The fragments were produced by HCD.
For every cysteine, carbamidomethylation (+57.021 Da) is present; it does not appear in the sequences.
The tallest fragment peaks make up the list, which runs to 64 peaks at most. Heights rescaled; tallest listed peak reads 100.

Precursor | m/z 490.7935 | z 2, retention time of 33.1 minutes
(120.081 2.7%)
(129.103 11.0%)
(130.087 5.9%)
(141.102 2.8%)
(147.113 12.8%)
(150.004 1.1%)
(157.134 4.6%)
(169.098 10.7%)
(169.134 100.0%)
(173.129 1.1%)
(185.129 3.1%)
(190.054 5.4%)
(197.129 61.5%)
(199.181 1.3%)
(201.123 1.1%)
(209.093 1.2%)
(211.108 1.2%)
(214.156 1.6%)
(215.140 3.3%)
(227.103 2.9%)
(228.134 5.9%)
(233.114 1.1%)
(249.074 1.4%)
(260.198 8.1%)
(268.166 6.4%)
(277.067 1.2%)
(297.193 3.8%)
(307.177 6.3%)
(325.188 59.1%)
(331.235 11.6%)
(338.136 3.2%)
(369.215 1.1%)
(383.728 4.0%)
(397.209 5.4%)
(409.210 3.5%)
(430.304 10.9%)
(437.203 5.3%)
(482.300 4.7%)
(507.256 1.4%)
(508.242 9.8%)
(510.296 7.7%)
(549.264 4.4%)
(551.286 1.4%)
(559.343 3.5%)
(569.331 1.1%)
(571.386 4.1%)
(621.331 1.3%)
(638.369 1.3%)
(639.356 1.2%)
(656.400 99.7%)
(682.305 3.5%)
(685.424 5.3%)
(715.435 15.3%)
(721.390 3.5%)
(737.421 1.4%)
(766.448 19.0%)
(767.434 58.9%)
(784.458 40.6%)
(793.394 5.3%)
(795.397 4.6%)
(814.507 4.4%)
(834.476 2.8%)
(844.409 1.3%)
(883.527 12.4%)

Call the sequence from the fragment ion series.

The neutral mass of the precursor (m/z 490.7935, 2+) is 979.572 Da.

y series, read from the C-terminus, starting from water plus a proton (19.018):
y1 147.113: +128.095 = K
y2 260.198: +113.085 = L/I
y3 331.235: +71.037 = A
y4 430.304: +99.069 = V
y5 559.343: +129.039 = E
y6 656.400: +97.057 = P
y7 784.458: +128.058 = Q
y8 883.527: +99.069 = V
Gap from the last y ion to MH+: 97.05 = P

b series, read from the N-terminus, beginning at a proton (1.007):
b2 197.129: +196.122 = a gap consistent with P + V
b3 325.188: +128.059 = Q
b5 551.286: +226.098 = a gap consistent with E + P
b7 721.390: +170.104 = a gap consistent with A + V, or G + L/I
b8 834.476: +113.086 = L/I
From the last b ion to the whole peptide (MH+, less water): 128.09 = K

The peptide that matches is PVQPEVALK, with a calculated mass of 979.570 Da. These steps cannot tell L from I.

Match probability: 99%
Fragment assignments:
y1: 147.113
y2: 260.198
y3: 331.235
y4: 430.304
y5: 559.343
y6: 656.400
y7: 784.458
y8: 883.527
b2: 197.129
b3: 325.188
b5: 551.286
b7: 721.390
b8: 834.476
y1-H2O: 129.103
y1-NH3: 130.087
y7-H2O: 766.448
y7-NH3: 767.434
y7-H2O^2: 383.728
b3-H2O: 307.177
a2: 169.134
a3: 297.193
int AL-CO: 157.134
int AL: 185.129
int PE-H2O: 209.093
int PE: 227.103
int VQ: 228.134
int PEVA: 397.209
int PEVAL: 510.296